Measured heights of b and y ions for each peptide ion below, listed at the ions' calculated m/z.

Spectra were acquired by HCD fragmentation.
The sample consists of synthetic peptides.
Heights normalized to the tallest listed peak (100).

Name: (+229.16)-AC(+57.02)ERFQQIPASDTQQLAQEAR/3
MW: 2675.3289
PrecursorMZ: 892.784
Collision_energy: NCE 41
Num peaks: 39
175.119 55 y1+
246.156 74 y2+
301.207 17 b1+
373.694 22 b4++
375.199 10 y3+
447.229 8 b5++
461.238 23 b2+
503.257 16 y4+
511.258 30 b6++
574.294 29 y5+
575.287 100 b7++
590.281 23 b3+
623.805 2 y11++
631.829 41 b8++
680.356 10 b9++
687.378 20 y6+
715.874 15 b10++
746.382 6 b4+
759.390 7 b11++
815.437 16 y7+
816.904 48 b12++
867.428 11 b13++
892.450 3 y16++
893.450 11 b5+
931.457 11 b14++
943.496 10 y8+
995.486 9 b15++
1021.509 10 b6+
1044.543 51 y9+
1087.547 2 b17++
1108.556 2 y19++
1149.567 13 b7+
1151.576 1 b18++
1159.570 7 y10+
1246.602 14 y11+
1262.651 10 b8+
1317.639 8 y12+
1414.692 39 y13+
1527.776 2 y14+

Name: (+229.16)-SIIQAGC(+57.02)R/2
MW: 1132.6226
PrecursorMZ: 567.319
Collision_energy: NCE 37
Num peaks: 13
175.119 100 y1+
317.202 53 b1+
335.150 4 y2+
392.171 7 y3+
430.286 59 b2+
463.208 17 y4+
543.370 60 b3+
591.267 20 y5+
671.429 64 b4+
704.351 41 y6+
742.466 28 b5+
799.488 37 b6+
817.435 32 y7+

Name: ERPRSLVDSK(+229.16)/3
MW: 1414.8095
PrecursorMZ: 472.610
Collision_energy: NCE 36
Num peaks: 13
270.156 11 b4++
286.151 20 b2+
313.672 9 b5++
370.214 10 b6++
376.276 54 y1+
419.748 9 b7++
463.308 100 y2+
477.262 87 b8++
520.778 8 b9++
565.840 69 y8++
578.335 94 y3+
677.403 18 y4+
790.487 6 y5+

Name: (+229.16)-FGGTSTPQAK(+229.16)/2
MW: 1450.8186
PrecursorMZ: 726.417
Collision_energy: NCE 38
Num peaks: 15
376.276 57 y1+
377.239 29 b1+
434.260 15 b2+
447.313 22 y2+
491.282 18 b3+
575.371 6 y3+
592.329 16 b4+
672.424 100 y4+
679.361 26 b5+
773.472 12 y5+
780.409 46 b6+
860.504 12 y6+
1005.520 14 b8+
1075.594 17 y9+
1076.557 15 b9+

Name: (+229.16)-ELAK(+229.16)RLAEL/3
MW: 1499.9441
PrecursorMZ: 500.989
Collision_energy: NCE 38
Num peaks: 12
132.102 43 y1+
261.145 7 y2+
332.182 5 y3+
359.213 76 b1+
450.800 100 b4++
472.297 64 b2+
479.816 7 y6++
515.335 48 y7++
528.850 10 b5++
543.334 19 b3+
571.877 81 y8++
601.367 10 y5+

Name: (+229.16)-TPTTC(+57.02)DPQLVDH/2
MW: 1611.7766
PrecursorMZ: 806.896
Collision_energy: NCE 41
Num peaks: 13
156.077 53 y1+
271.104 34 y2+
331.218 37 b1+
370.172 7 y3+
483.256 5 y4+
529.318 16 b3+
630.366 16 b4+
708.367 6 y6+
790.397 10 b5+
905.424 100 b6+
1002.476 3 b7+
1130.535 13 b8+
1243.619 1 b9+

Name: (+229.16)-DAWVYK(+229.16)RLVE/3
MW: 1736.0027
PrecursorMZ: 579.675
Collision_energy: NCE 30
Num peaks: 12
148.060 15 y1+
247.129 8 y2+
345.197 58 b1+
416.234 14 b2+
518.821 10 y6++
568.355 8 y7++
602.314 44 b3+
611.355 22 b6++
661.395 24 y8++
689.406 7 b7++
696.914 100 y9++
701.382 29 b4+

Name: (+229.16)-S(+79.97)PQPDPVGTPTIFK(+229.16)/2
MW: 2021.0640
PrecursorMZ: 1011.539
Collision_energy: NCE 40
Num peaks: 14
376.276 94 y1+
397.169 83 b1+
523.344 71 y2+
594.863 3 y9++
622.280 27 b3+
636.428 24 y3+
813.459 2 y13++
834.360 19 b5+
834.529 100 y5+
935.576 8 y6+
992.598 34 y7+
1091.666 5 y8+
1188.719 48 y9+
1400.799 9 y11+

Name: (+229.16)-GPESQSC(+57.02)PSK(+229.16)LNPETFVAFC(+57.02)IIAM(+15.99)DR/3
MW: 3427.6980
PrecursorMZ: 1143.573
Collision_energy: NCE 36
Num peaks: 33
175.119 28 y1+
287.192 14 b1+
290.146 6 y2+
508.218 4 y4+
513.287 18 b3+
600.319 6 b4+
621.302 2 y5+
728.378 14 b5+
734.387 4 y6+
758.895 46 b10++
815.437 42 b11++
872.459 100 b12++
894.417 4 y7+
920.985 4 b13++
975.440 18 b7+
985.506 22 b14++
1036.030 16 b15++
1041.486 4 y8+
1109.564 16 b16++
1112.523 8 y9+
1159.099 18 b17++
1194.617 14 b18++
1211.591 4 y10+
1227.640 2 y19++
1268.151 6 b19++
1348.167 6 b20++
1358.660 4 y11+
1404.709 2 b21++
1459.707 4 y12+
1516.783 2 b10+
1588.750 4 y13+
1685.803 6 y14+
1743.910 2 b12+

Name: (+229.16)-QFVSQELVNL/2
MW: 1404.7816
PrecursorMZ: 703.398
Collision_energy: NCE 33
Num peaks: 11
132.102 1 y1+
246.145 18 y2+
345.213 2 y3+
358.229 5 b1+
505.297 15 b2+
604.366 45 b3+
691.398 18 b4+
819.456 24 b5+
948.499 100 b6+
1061.583 48 b7+
1160.651 14 b8+

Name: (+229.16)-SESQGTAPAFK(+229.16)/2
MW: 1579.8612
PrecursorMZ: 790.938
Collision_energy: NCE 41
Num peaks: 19
317.202 34 b1+
376.276 63 y1+
446.245 54 b2+
523.344 42 y2+
533.277 28 b3+
594.381 14 y3+
661.335 30 b4+
691.434 100 y4+
718.357 40 b5+
762.471 23 y5+
819.405 57 b6+
863.519 5 y6+
890.442 39 b7+
920.540 14 y7+
987.494 5 b8+
1048.599 2 y8+
1058.532 9 b9+
1135.631 3 y9+
1205.600 3 b10+

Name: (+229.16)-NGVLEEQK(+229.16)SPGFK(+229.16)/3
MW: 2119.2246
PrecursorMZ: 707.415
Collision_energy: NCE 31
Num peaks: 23
344.213 25 b1+
376.276 34 y1+
401.235 14 b2+
500.303 31 b3+
523.344 5 y2+
561.358 18 y6++
580.366 8 y3+
613.387 16 b4+
625.387 41 y7++
677.418 100 y4+
678.898 53 b8++
689.908 36 y8++
722.414 91 b9++
742.430 30 b5+
754.430 15 y9++
764.450 45 y5+
799.451 7 b11++
810.972 32 y10++
860.506 9 y11++
871.472 30 b6+
872.985 10 b12++
889.017 26 y12++
999.531 10 b7+